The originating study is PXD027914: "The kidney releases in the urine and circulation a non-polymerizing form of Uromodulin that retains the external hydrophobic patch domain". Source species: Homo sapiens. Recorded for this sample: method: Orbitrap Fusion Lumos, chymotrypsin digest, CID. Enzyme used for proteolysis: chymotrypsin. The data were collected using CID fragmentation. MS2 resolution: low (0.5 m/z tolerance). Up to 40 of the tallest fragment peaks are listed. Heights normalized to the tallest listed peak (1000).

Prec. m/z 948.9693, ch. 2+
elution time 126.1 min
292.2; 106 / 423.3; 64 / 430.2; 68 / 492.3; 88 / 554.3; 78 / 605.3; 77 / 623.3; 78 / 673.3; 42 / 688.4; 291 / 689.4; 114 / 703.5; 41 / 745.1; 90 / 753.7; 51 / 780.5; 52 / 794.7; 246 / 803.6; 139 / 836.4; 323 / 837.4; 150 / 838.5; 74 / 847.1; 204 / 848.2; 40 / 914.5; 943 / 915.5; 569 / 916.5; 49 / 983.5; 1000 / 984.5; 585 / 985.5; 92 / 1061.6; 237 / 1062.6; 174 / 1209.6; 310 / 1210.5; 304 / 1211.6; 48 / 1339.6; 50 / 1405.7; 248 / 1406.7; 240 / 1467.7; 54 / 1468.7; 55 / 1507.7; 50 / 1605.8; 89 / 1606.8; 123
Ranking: {"GC(cam)LVKDYFPEPVTVSW": "99%"}
Modifications: carbamidomethylation on C2; Chemical formula: C89H129N19O25S; Calculated mass: 1895.9128 Da; Mass error: +5.9 ppm; Matched intensity: 79%; Precursor neutral mass: 1895.924 Da
Fragment ions:
292.2; 106 y2 / 423.3; 64 unknown / 430.2; 68 b4 / 492.3; 88 y4 / 554.3; 78 unknown / 605.3; 77 b10^2+ / 623.3; 78 unknown / 673.3; 42 b6 / 688.4; 291 y6 / 689.4; 114 y6 isotope / 703.5; 41 b12^2+ / 745.1; 90 unknown / 753.7; 51 unknown / 780.5; 52 unknown / 794.7; 246 unknown / 803.6; 139 b14^2+ / 836.4; 323 b7 / 837.4; 150 b7 isotope / 838.5; 74 unknown / 847.1; 204 b15^2+ / 848.2; 40 unknown / 914.5; 943 y8 / 915.5; 569 y8 isotope / 916.5; 49 unknown / 983.5; 1000 b8 / 984.5; 585 b8 isotope / 985.5; 92 unknown / 1061.6; 237 y9 / 1062.6; 174 unknown / 1209.6; 310 b10 / 1210.5; 304 unknown / 1211.6; 48 unknown / 1339.6; 50 y11 / 1405.7; 248 b12 / 1406.7; 240 b12 isotope / 1467.7; 54 y12 / 1468.7; 55 y12 isotope / 1507.7; 50 unknown / 1605.8; 89 b14 / 1606.8; 123 unknown